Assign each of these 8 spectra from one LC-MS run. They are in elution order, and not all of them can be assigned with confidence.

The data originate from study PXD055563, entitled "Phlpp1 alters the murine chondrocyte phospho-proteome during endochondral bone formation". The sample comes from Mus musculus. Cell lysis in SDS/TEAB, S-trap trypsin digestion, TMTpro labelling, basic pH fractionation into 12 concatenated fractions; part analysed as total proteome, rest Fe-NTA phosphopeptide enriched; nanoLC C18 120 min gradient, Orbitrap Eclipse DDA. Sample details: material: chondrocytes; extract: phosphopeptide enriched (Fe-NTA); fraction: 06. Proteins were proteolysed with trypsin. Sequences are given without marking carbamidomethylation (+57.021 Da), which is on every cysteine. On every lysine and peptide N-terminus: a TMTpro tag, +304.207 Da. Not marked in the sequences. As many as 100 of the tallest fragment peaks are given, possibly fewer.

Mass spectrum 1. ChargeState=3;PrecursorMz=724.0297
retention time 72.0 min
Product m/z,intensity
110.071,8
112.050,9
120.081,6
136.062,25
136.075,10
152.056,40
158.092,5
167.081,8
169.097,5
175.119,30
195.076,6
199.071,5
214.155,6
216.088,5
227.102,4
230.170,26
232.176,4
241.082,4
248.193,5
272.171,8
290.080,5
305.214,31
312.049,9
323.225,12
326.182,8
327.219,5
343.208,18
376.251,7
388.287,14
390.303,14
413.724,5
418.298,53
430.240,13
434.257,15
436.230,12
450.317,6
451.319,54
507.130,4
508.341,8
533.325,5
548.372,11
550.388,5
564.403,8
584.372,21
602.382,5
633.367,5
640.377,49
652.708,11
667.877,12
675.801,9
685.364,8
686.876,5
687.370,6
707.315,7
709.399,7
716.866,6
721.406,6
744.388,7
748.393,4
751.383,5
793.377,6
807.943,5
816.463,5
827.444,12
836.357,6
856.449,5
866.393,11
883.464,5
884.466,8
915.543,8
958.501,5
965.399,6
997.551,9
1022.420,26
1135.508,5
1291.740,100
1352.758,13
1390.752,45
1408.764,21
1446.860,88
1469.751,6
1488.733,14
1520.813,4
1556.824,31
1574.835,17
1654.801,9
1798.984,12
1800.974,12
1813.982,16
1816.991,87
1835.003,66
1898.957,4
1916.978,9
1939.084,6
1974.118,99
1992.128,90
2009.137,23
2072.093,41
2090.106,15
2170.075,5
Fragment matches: {"y1 +R": 175.119, "y3 +PA": 343.208, "y4 +S": 430.240, "y6 +PL": 640.377, "y13": 1488.733, "b1 +L": 418.298, "y1-NH3": 158.092, "y3-NH3": 326.182, "y7-H3PO4": 709.399, "y13-H3PO4": 1390.752, "y15-H3PO4": 1654.801, "b3-H3PO4": 584.372, "b9-H3PO4 2+": 633.367, "b10-H3PO4 2+": 716.866, "a1": 390.303, "precursor": 2170.075, "cleaved tag": 305.214}
Shortlist:
* LPS[Phospho]PAQTQRS[Phospho]PLSPAR [very likely]
* LPSPAQT[Phospho]QRS[Phospho]PLSPAR [long shot]
Modifications: phosphorylation on S3 and phosphorylation on S10
Calculated mass: 2169.0669 Da
Mass error: +0.2 ppm
Bonds covered: 6 of 15
Organism: Mus musculus
Looks chimeric with: EVSTYIK, 2+, precursor 724.44. Ions: y1 451.319, b2 533.325, y2 564.403, b4 721.406, b5 884.466, y5 915.543, b6 997.551

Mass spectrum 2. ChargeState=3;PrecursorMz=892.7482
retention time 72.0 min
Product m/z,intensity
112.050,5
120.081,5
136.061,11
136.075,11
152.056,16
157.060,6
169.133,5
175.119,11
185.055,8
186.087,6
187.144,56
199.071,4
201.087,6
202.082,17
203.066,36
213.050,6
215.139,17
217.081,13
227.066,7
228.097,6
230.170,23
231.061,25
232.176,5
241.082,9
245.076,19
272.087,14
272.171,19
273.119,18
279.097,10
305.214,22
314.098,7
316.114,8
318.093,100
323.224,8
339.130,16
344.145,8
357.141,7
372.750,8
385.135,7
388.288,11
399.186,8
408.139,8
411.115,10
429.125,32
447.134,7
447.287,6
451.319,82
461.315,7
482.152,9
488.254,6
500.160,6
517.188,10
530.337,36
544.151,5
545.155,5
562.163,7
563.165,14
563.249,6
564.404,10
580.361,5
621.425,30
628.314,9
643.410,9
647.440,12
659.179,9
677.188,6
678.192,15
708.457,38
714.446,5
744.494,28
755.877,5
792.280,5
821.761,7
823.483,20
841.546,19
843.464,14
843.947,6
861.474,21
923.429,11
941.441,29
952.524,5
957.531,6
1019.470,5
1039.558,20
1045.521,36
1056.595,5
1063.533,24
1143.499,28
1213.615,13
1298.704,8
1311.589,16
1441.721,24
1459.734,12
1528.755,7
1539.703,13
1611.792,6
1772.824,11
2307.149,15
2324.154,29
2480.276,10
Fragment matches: {"y1 +K": 451.319, "y2 +L": 564.404, "y3 +G": 621.425, "y4 +S": 708.457, "y5 +D": 823.483, "y6 +E": 952.524, "y7 +S": 1039.558, "b1 +R": 461.315, "b2 +S[Phospho]": 628.314, "b5 +PTD": 941.441, "b7 +SD": 1143.499, "b2-H3PO4": 530.337, "b5-H3PO4": 843.464, "b5-H2O": 923.429, "b7-H3PO4": 1045.521, "b7-H2O 2+": 563.249, "b9-H3PO4": 1311.589, "b11-H3PO4": 1539.703, "DSD internal": 318.093, "DSED internal": 447.134, "cleaved tag": 305.214}
Shortlist:
* RS[Phospho]PTDSDVS[Phospho]LDSEDSGLK [very likely]
Modifications: phosphorylation on S2 and phosphorylation on S9
Calculated mass: 2675.2225 Da
Mass error: +0.1 ppm
Bonds covered: 11 of 17

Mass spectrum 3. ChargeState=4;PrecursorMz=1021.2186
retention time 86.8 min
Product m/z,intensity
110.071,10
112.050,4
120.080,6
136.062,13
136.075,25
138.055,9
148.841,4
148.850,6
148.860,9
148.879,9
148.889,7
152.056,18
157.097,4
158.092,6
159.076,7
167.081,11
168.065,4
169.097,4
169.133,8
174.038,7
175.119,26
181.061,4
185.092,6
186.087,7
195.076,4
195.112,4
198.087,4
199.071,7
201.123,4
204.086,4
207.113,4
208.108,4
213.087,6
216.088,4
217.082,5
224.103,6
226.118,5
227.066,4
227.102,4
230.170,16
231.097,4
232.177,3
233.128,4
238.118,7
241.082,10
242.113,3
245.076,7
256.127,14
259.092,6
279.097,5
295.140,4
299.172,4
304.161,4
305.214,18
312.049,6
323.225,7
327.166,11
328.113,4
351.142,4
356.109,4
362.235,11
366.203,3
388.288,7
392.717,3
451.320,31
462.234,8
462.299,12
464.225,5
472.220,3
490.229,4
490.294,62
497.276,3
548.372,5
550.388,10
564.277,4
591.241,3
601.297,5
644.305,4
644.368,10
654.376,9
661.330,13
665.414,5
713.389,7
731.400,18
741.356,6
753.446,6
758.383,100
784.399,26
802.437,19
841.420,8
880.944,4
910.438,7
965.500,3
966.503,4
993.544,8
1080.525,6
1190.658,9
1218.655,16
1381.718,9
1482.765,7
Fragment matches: {"y1 +R": 175.119, "y2 +E": 304.161, "y4 +PY": 564.277, "y5 +P": 661.330, "y6 +P": 758.383, "b1 +G": 362.235, "b2 +Q": 490.294, "b4 +PG": 644.368, "b5 +S": 731.400, "b6 +A": 802.437, "b7 +Y": 965.500, "b8 +D": 1080.525, "y1-NH3": 158.092, "y5-NH3": 644.305, "y6-NH3": 741.356, "y7-H3PO4": 841.420, "b5-H2O": 713.389, "a2": 462.299, "PGS-H2O internal": 224.103, "PSA-H2O internal": 238.118, "PGS internal": 242.113, "PSA internal": 256.127, "GAVA internal": 299.172, "PSAA internal": 327.166, "PSAAY internal": 490.229, "PGSAYD internal": 591.241, "imm Y": 136.075, "cleaved tag": 305.214, "b7 isotope": 966.503}
Shortlist:
* GQPGSAYDGTGQPSAAYLSMSQGAVANANST[Phospho]PPPYER [likely]
* GQPGSAYDGTGQPSAAYLSMSQGAVANANS[Phospho]TPPPYER [long shot]

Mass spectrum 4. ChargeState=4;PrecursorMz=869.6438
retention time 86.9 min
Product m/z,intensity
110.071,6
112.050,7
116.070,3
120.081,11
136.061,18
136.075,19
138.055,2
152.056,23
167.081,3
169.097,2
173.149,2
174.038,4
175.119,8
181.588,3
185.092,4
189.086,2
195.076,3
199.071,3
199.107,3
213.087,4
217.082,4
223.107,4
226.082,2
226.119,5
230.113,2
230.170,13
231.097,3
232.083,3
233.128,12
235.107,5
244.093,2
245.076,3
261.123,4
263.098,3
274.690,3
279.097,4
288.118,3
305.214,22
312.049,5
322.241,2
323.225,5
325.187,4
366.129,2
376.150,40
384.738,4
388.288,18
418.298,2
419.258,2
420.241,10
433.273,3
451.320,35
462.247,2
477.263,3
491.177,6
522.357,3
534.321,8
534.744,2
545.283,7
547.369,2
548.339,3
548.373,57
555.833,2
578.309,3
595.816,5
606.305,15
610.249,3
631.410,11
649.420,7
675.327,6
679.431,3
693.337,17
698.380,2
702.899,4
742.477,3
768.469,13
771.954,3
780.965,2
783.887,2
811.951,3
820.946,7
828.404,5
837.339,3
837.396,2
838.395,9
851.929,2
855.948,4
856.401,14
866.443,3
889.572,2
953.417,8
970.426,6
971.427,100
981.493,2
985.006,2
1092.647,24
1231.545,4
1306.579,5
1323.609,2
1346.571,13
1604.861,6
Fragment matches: {"y1 +K": 451.320, "y2 +P": 548.373, "y2 2+": 274.690, "y4 +HT[Phospho]": 866.443, "y7 2+ +PQV": 595.816, "y10 2+ +TQM[Oxidation]": 783.887, "b1 +D": 420.241, "b2 +G": 477.263, "b3 +E": 606.305, "b4 +S": 693.337, "b5 +Y": 856.401, "b6 +D": 971.427, "b8 +PY": 1231.545, "b9 +D": 1346.571, "y3-H3PO4": 631.410, "y4-H3PO4": 768.469, "y4-H3PO4 2+": 384.738, "y7-H3PO4": 1092.647, "b4-H2O": 675.327, "b5-H2O": 838.395, "b6-H2O": 953.417, "a3": 578.309, "a5": 828.404, "DP-CO internal": 185.092, "ES-CO internal": 189.086, "ES-H2O internal": 199.071, "DP internal": 213.087, "ES internal": 217.082, "PQ internal": 226.119, "TQ internal": 230.113, "ET internal": 231.097, "PY-CO internal": 233.128, "FS internal": 235.107, "PY internal": 261.123, "YD internal": 279.097, "SEA internal": 288.118, "PQV internal": 325.187, "SYD internal": 366.129, "YDP internal": 376.150, "PQVH internal": 462.247, "DPYD internal": 491.177, "PYDFS internal": 610.249, "imm H": 110.071, "imm F": 120.081, "imm Y": 136.075, "cleaved tag": 305.214}
Shortlist:
* DGESYDPYDFSEAETQM[Oxidation]PQVHT[Phospho]PK [near certain]
Modifications: oxidation on M17 and phosphorylation on T22
Calculated mass: 3474.5460 Da
Mass error: +0.0 ppm
Bonds covered: 13 of 23
Organism: Mus musculus

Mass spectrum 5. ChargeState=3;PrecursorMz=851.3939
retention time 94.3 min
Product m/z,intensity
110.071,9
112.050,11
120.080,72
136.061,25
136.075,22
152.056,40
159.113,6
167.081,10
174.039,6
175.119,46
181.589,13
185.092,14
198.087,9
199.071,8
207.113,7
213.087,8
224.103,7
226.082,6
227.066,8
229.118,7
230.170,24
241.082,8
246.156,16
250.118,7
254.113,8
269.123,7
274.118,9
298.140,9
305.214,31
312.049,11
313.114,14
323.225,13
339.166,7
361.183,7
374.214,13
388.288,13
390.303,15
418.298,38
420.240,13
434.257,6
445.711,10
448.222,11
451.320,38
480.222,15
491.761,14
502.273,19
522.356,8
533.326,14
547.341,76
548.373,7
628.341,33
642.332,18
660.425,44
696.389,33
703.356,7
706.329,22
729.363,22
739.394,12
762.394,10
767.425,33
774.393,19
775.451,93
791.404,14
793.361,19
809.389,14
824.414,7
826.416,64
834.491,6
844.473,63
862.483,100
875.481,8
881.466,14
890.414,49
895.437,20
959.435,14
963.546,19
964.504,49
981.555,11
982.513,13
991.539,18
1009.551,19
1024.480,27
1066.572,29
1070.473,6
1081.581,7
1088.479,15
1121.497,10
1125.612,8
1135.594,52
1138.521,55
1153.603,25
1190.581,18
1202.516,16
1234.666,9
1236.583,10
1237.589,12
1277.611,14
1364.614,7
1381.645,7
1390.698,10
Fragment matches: {"y1 +R": 175.119, "y2 +A": 246.156, "y3 +Q": 374.214, "y4 +Q": 502.273, "y6 +GM[Oxidation]": 706.329, "y7 +S": 793.361, "y8 +P": 890.414, "y8 2+": 445.711, "b1 +L": 418.298, "b2 +E": 547.341, "b3 +L": 660.425, "b4 +D": 775.451, "b5 +S": 862.483, "b6 +F": 1009.551, "b7 +G": 1066.572, "b8 +S": 1153.603, "y6-CH4SO": 642.332, "y7-CH4SO": 729.363, "y8-CH4SO": 826.416, "y9-H3PO4": 959.435, "y9-H3PO4 2+": 480.222, "y10-H3PO4": 1088.479, "y11-H3PO4": 1202.516, "b5-H2O": 844.473, "b6-H2O": 991.539, "b8-H2O": 1135.594, "b9-H2O": 1234.666, "a1": 390.303, "a5": 834.491, "a6": 981.555, "a8": 1125.612, "PS-H2O internal": 167.081, "PS internal": 185.092, "LD internal": 229.118, "imm F": 120.080, "cleaved tag": 305.214}
Shortlist:
* LELDSFGSVNES[Phospho]PSGM[Oxidation]QQAR [near certain]
Modifications: phosphorylation on S12 and oxidation on M16
Calculated mass: 2551.1586 Da
Mass error: +0.5 ppm
Bonds covered: 15 of 19
Organism: Mus musculus

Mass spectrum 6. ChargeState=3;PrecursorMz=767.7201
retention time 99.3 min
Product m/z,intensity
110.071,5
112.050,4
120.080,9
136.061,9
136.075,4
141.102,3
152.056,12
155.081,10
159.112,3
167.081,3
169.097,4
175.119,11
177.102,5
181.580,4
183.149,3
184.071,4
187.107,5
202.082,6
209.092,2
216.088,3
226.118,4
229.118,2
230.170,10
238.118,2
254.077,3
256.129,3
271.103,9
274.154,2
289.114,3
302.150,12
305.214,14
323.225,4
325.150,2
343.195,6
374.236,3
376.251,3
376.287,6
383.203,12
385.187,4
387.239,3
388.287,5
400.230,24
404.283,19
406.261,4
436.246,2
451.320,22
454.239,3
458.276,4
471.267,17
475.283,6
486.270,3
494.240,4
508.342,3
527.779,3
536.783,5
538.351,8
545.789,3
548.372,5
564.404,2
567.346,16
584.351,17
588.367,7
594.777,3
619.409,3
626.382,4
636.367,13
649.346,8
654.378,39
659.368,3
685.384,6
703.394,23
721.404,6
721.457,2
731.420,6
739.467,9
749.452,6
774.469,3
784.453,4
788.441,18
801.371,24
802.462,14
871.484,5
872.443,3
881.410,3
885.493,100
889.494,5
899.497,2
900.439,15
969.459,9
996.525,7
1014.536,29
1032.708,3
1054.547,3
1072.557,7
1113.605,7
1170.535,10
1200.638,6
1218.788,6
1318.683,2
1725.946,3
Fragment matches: {"y1 +R": 175.119, "y4 +PGA": 400.230, "y5 +A": 471.267, "y6 +L": 584.351, "y7 +F": 731.420, "y8 +G": 788.441, "y9 +P": 885.493, "y10 +E": 1014.536, "y11 +V": 1113.605, "y12 +S": 1200.638, "b1 +T": 406.261, "b4 +S[Phospho]LD": 801.371, "b5 +V": 900.439, "y4-NH3": 383.203, "y5-NH3": 454.239, "y10-H2O": 996.525, "b2-H3PO4": 475.283, "b3-H3PO4": 588.367, "b4-H3PO4": 703.394, "b5-H3PO4": 802.462, "b6-H3PO4": 889.494, "b6-H2O": 969.459, "b8-H2O": 1170.535, "b10-H3PO4": 1318.683, "a5": 872.443, "AP-CO internal": 141.102, "PG internal": 155.081, "VS-CO internal": 159.112, "AP internal": 169.097, "SN-H2O internal": 184.071, "VS internal": 187.107, "SN internal": 202.082, "APG internal": 226.118, "LD internal": 229.118, "SNS-H2O internal": 271.103, "SNS internal": 289.114, "PGF internal": 302.150, "PGFLA internal": 486.270, "imm F": 120.080, "cleaved tag": 305.214}
Shortlist:
* TS[Phospho]LDVSNSVEPGFLAPGAR [near certain]
Modifications: phosphorylation on S2
Calculated mass: 2300.1374 Da
Mass error: +0.5 ppm
Bonds covered: 13 of 18
Organism: Mus musculus

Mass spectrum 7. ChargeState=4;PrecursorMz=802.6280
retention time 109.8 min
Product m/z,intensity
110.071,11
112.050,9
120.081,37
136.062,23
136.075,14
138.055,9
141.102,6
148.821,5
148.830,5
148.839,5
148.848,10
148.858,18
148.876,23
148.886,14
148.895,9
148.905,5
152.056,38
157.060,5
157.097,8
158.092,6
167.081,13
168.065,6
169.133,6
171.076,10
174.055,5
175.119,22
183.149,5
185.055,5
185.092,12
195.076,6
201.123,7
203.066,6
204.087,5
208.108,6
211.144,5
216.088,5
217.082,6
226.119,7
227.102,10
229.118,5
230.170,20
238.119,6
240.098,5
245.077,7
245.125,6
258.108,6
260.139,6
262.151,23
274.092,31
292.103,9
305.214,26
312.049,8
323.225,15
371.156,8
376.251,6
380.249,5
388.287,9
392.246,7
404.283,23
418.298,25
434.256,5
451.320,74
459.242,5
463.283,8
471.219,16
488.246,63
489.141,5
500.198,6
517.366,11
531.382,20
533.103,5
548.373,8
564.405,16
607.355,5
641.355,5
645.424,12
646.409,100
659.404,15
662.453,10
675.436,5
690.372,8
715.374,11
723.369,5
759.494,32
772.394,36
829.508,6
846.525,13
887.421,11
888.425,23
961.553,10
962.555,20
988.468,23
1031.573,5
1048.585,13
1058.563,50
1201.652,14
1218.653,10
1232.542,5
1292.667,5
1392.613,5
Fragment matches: {"y1 +R": 175.119, "y2 +S": 262.151, "y4 +PE": 488.246, "y6 +NL": 715.374, "y7 +G": 772.394, "y8 +D": 887.421, "y9 +T": 988.468, "y11 +DE": 1232.542, "b1 +L": 418.298, "b2 +L": 531.382, "b3 +D": 646.409, "b4 +L": 759.494, "b5 +S": 846.525, "b6 +D": 961.553, "b7 +S": 1048.585, "y1-NH3": 158.092, "y2-NH3": 245.125, "y4-NH3": 471.219, "b9-H3PO4": 1218.653, "PSAD internal": 371.156, "PSADE internal": 500.198, "imm F": 120.081, "cleaved tag": 305.214}
Shortlist:
* LLDLSDSTS[Phospho]VASFPSADETDGNLPESR [long shot]
* LLDLSDSTSVAS[Phospho]FPSADETDGNLPESR [long shot]
* LLDLSDSTSVASFPS[Phospho]ADETDGNLPESR [long shot]
* LLDLSDST[Phospho]SVASFPSADETDGNLPESR [long shot]
Organism: Mus musculus

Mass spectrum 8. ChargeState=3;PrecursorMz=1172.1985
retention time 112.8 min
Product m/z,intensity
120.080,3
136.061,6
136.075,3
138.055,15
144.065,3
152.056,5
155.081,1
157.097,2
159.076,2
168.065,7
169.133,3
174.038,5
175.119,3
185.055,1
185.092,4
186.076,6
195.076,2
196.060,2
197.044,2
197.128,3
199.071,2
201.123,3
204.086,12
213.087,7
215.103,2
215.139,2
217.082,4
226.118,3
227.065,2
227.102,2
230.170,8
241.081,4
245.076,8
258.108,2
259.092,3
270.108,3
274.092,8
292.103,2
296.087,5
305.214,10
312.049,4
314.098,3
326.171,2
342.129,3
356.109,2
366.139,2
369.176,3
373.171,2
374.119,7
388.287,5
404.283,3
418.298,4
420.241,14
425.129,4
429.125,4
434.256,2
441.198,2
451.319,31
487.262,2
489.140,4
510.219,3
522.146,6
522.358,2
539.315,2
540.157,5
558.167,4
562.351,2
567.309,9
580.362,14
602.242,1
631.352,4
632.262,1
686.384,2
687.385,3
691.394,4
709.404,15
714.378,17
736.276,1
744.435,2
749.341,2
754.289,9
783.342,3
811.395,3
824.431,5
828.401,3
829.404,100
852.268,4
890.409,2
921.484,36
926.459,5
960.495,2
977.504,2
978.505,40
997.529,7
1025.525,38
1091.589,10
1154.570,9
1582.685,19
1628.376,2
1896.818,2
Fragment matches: {"y1 +K": 451.319, "y2 +E": 580.362, "y3 +E": 709.404, "y4 +D": 824.431, "y5 +P": 921.484, "y6 +G": 978.505, "y7 +L": 1091.589, "b1 +D": 420.241, "b2 +F": 567.309, "b3 +F": 714.378, "b4 +D": 829.404, "b5 +P": 926.459, "b6 +V": 1025.525, "b7 +E": 1154.570, "y2-H2O": 562.351, "y3-H2O": 691.394, "y6-H2O": 960.495, "b4-H2O": 811.395, "b11-H3PO4": 1582.685, "a2": 539.315, "a3": 686.384, "a6": 997.529, "GP internal": 155.081, "GV internal": 157.097, "TG internal": 159.076, "PV-CO internal": 169.133, "DP-CO internal": 185.092, "PV internal": 197.128, "DP internal": 213.087, "VD internal": 215.103, "IT internal": 215.139, "DE-CO internal": 217.082, "DE-H2O internal": 227.065, "EE-H2O internal": 241.081, "DE internal": 245.076, "EE internal": 259.092, "GPD internal": 270.108, "PVE internal": 326.171, "PDE internal": 342.129, "DEE-H2O internal": 356.109, "TGVD internal": 373.171, "DEE internal": 374.119, "DPVE internal": 441.198, "imm F": 120.080, "cleaved tag": 305.214}
Shortlist:
* DFFDPVES[Phospho]DEDITGVDEELGPDEEK [very likely]
Modifications: phosphorylation on S8
Calculated mass: 3513.5733 Da
Mass error: +0.1 ppm
Bonds covered: 14 of 24
Organism: Mus musculus